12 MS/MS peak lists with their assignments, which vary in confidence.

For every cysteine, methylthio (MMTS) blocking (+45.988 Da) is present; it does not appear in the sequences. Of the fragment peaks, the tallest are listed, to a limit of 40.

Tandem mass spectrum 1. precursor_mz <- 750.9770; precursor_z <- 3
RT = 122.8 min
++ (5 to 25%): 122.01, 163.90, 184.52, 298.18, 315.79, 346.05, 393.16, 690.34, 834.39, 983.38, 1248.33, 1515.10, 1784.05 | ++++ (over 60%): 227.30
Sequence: FPASAFVGNDCLCGSPLSPCK (prob. 60%)
Neutral mass: 2249.909 Da
Labelled peaks:
y8	834.39
y9	983.38
y3	393.16
y6	690.34
internal-SPL	298.18

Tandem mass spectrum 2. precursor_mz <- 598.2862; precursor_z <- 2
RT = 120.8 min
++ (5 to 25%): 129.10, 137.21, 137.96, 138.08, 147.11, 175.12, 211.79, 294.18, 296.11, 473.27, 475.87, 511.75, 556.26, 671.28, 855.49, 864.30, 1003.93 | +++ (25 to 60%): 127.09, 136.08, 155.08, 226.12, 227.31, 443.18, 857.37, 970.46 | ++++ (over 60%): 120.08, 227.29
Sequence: GPALWDIFCK (prob. 99%)
PTMs: only the fixed ones; Theoretical neutral mass: 1194.5566 Da; Matched intensity: 54%; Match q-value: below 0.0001; Neutral mass: 1194.558 Da
Labelled peaks:
Imm-F	120.08
b3	226.12
b2	155.08
a2	127.09
y6	857.37
y7	970.46
y3	443.18
y1-H2O	129.10
y2	296.11
y4	556.26
y5	671.28
y1	147.11

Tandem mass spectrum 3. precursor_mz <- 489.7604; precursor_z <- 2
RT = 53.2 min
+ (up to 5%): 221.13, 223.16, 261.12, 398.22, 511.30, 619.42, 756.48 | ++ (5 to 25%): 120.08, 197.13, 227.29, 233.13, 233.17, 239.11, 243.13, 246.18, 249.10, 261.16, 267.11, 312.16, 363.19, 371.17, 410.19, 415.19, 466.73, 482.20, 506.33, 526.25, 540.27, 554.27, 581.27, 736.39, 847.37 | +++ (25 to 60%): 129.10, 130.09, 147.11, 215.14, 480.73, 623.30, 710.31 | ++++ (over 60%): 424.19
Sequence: EIIPYSEK (prob. 98%)
PTMs: none; Theoretical neutral mass: 977.5070 Da; Matched intensity: 36%; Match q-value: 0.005; Neutral mass: 977.506 Da
Labelled peaks:
y1-NH3	130.09
y5	623.30
y1	147.11
y1-H2O	129.10
a2	215.14
y5++	312.16
b2	243.13
y3	363.19
y6	736.39
y4	526.25

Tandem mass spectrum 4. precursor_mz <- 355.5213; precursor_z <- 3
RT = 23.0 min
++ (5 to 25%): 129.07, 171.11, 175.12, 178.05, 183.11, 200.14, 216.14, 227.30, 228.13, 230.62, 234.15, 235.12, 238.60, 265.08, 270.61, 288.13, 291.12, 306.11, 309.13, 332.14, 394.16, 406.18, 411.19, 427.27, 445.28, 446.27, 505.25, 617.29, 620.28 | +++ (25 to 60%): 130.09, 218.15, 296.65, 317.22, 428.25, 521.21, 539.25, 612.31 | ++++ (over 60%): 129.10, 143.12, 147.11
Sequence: DPHGNVQVAK (prob. 99%)
PTMs: none; Theoretical neutral mass: 1063.5411 Da; Matched intensity: 49%; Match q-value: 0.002; Neutral mass: 1063.542 Da
Labelled peaks:
y1	147.11
y1-H2O	129.10
y4-NH3	428.25
y2	218.15
y1-NH3	130.09
y3	317.22
b5	521.21
internal-PHGN	406.18
internal-HGN	309.13
y2-H2O	200.14
b6	620.28
y4	445.28
internal-PHGNV	505.25
b3-H2O	332.14
y4-H2O	427.27

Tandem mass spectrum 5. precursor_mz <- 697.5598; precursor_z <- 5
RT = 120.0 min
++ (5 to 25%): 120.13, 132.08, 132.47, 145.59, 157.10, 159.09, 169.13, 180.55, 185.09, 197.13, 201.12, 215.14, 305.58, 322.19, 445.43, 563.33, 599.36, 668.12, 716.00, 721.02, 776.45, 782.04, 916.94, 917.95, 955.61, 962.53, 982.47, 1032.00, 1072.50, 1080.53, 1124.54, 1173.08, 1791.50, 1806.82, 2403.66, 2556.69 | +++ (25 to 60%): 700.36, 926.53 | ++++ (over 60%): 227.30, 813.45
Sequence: LRDLSDIIITPSPVMFQEDHDVWNVQLFR (prob. 90%)
PTMs: none; Theoretical neutral mass: 3482.7657 Da; Matched intensity: 58%; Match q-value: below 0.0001; Neutral mass: 3482.763 Da
Labelled peaks:
b7	813.45
b8	926.53
b6	700.36
y15++	982.47
y4	563.33
y17++	1080.53
internal-PS-CO	157.10
y6	776.45
internal-PV-CO	169.13
Imm-W	159.09
internal-PS	185.09
y2	322.19
internal-LS	201.12
y19+++	782.04
y16++	1032.00
internal-IT	215.14
y14++	916.94
y7	962.53
internal-PV	197.13

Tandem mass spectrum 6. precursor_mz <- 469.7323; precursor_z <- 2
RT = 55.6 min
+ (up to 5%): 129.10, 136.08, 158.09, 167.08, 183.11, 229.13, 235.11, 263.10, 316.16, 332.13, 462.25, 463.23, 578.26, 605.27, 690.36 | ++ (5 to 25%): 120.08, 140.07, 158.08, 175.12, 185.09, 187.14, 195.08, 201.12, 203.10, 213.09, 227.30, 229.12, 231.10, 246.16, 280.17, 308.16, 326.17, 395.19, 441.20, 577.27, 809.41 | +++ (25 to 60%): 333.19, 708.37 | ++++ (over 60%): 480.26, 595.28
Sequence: ETLDFSAR (prob. 85%); else ETIDFSAR (prob. 10%)
PTMs: none; Theoretical neutral mass: 937.4505 Da; Matched intensity: 77%; Neutral mass: 937.450 Da
Labelled peaks (first sequence):
y5	595.28
y4	480.26
y6	708.37
y3	333.19
b2-H2O	213.09
y1	175.12
a2	203.10
Imm-F	120.08
internal-LD	229.12
y2	246.16
y5-H2O	577.27
b2	231.10
b3-H2O	326.17
b4-H2O	441.20
y7	809.41
internal-LD-CO	201.12
y1-NH3	158.09
internal-FS	235.11
y3-NH3	316.16
y5-NH3	578.26
y2-NH3	229.13
y4-NH3	463.23
y4-H2O	462.25
y6-H2O	690.36
internal-DF	263.10

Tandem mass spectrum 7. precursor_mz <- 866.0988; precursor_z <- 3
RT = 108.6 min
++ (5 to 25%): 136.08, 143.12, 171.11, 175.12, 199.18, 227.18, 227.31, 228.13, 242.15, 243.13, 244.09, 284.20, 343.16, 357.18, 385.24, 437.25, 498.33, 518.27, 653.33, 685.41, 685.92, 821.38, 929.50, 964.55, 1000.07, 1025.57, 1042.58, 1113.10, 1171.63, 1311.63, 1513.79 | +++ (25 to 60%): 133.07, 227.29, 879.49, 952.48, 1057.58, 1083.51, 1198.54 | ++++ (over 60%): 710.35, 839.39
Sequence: ILTGLTDSQLENLDMIEGSEYVR (prob. 99%)
PTMs: none; Theoretical neutral mass: 2595.2738 Da; Matched intensity: 73%; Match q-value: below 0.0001; Neutral mass: 2595.275 Da
Labelled peaks:
y7	839.39
y6	710.35
y10	1198.54
y8	952.48
y9	1083.51
a2	199.18
y1	175.12
b9	929.50
internal-GL	171.11
b2	227.18
b11	1171.63
b10	1042.58
internal-EN	244.09
y3	437.25
y5	653.33
internal-NL	228.13
internal-NLD	343.16
b4	385.24
internal-LEN	357.18
y7-H2O	821.38
y11	1311.63
Imm-Y	136.08
internal-GL-CO	143.12
internal-LE	243.13
internal-QL	242.15
b14	1513.79
b5	498.33

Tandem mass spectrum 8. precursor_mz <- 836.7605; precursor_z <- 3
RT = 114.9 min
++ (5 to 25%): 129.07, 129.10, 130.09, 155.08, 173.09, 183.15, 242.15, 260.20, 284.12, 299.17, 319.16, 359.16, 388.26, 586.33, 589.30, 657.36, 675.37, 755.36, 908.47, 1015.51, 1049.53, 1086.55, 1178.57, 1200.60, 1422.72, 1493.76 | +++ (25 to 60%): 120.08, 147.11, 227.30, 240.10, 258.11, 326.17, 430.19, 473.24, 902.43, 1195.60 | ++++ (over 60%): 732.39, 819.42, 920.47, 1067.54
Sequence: ATEQPLDFLAGGLQFTSGGTEQIK (prob. 99%)
PTMs: none; Theoretical neutral mass: 2507.2544 Da; Matched intensity: 93%; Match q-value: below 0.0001; Neutral mass: 2507.260 Da
Labelled peaks:
y9	920.47
y8	819.42
y10	1067.54
y7	732.39
Imm-F	120.08
internal-PLD	326.17
internal-EQ	258.11
y11	1195.60
y1	147.11
b4	430.19
internal-EQ-H2O	240.10
b8	902.43
internal-PLDF	473.24
y6	675.37
y11-NH3	1178.57
b3-H2O	284.12
b12	1200.60
b2-H2O	155.08
b2	173.09
internal-GLQ	299.17
internal-LQ	242.15
b9	1015.51
b7	755.36
y3	388.26
internal-PLDFL	586.33
y1-NH3	130.09
y2	260.20
y10-H2O	1049.53
y11-H2O++	589.30
y6-H2O	657.36
y15	1493.76
y1-H2O	129.10
b10	1086.55
internal-TEQ	359.16
y14	1422.72
internal-AG	129.07

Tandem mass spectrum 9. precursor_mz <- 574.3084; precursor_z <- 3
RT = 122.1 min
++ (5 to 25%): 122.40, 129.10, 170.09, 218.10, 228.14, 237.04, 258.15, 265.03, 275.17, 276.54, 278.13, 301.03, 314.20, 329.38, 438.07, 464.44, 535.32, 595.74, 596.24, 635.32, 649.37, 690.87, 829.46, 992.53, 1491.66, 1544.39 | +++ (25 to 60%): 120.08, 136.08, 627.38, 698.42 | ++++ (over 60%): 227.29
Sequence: NMVGTLIYMAPEILR (prob. 90%)
PTMs: none; Theoretical neutral mass: 1719.9052 Da; Matched intensity: 31%; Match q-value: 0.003; Neutral mass: 1719.903 Da
Labelled peaks:
y5	627.38
Imm-Y	136.08
y6	698.42
y7	829.46
y8	992.53
y5++	314.20
internal-VGT	258.15
a2	218.10

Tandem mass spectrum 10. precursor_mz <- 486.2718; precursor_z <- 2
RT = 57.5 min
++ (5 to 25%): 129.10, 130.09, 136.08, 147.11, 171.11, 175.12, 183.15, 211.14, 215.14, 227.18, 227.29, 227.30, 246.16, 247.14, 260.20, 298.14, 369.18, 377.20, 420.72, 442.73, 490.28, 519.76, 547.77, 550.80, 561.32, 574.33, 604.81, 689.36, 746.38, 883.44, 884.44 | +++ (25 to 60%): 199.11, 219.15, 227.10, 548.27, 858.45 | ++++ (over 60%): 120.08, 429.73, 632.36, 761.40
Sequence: IPEAALMAR (prob. 99%)
PTMs: none; Theoretical neutral mass: 970.5270 Da; Matched intensity: 57%; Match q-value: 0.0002; Neutral mass: 970.529 Da
Labelled peaks:
y6	632.36
y8++	429.73
y7	761.40
y8	858.45
internal-PE	227.10
internal-PE-CO	199.11
y5	561.32
internal-PEA	298.14
y4	490.28
y1	175.12
a2	183.15
y3	377.20
y8-H2O++	420.72
b2	211.14
internal-PEAA	369.18
y2	246.16

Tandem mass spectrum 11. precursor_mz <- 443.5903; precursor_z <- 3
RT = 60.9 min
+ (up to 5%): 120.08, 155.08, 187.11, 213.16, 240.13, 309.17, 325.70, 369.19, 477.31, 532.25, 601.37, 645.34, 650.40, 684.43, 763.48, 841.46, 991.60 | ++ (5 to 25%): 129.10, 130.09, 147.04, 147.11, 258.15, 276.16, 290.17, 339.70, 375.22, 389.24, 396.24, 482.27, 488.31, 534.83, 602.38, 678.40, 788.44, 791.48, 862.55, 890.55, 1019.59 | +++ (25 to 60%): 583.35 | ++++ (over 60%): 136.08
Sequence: YPDRIPVIVEK (prob. 99%)
PTMs: none; Theoretical neutral mass: 1327.7500 Da; Matched intensity: 70%; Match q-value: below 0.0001; Neutral mass: 1327.749 Da
Labelled peaks:
Imm-Y	136.08
y10++	583.35
y1	147.11
internal-PDRIPV	678.40
y1-H2O	129.10
y2-H2O	258.15
y1-NH3	130.09
y2	276.16
y3	375.22
y4	488.31
y10+++	389.24
y9++	534.83
internal-PDRI	482.27
y8++	477.31
b5	645.34
internal-PDR	369.19
b4	532.25
y6	684.43
b7	841.46
internal-VI	213.16

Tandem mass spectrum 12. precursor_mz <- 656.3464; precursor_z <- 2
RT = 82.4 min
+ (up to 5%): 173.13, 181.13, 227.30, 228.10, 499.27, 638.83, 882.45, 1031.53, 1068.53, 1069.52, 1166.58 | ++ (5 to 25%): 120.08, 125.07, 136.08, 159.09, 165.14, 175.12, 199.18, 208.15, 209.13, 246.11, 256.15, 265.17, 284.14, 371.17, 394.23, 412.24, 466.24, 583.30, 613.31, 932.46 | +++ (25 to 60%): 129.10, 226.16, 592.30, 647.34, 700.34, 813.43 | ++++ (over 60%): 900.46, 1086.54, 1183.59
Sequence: KPWSLSFSFGR (prob. 99%)
PTMs: none; Theoretical neutral mass: 1310.6772 Da; Matched intensity: 85%; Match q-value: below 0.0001; Neutral mass: 1310.678 Da
Labelled peaks:
y8	900.46
y10	1183.59
y9	1086.54
parent-H2O++	647.34
y6	700.34
y10++	592.30
b2	226.16
y7	813.43
internal-PW	284.14
internal-PW-CO	256.15
Imm-F	120.08
y5	613.31
internal-PWS	371.17
b2-NH3	209.13
b3	412.24
Imm-W	159.09
y1	175.12
y4	466.24
b3-H2O	394.23
b2-H2O	208.15
y10-H2O++	583.30
y8-H2O	882.45
b4	499.27
y9-H2O	1068.53
y10-NH3	1166.58
y9-NH3	1069.52

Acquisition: The sample comes from Arabidopsis thaliana. Recorded for this sample: strain: Col-0; material: seedlings, 7-day-old; extract: streptavidin pull-down of biotinylated proteins, on-bead trypsin digest. Enzyme used for proteolysis: trypsin. Mass spectrometer: Orbitrap Exploris 480. Fragmentation method: HCD.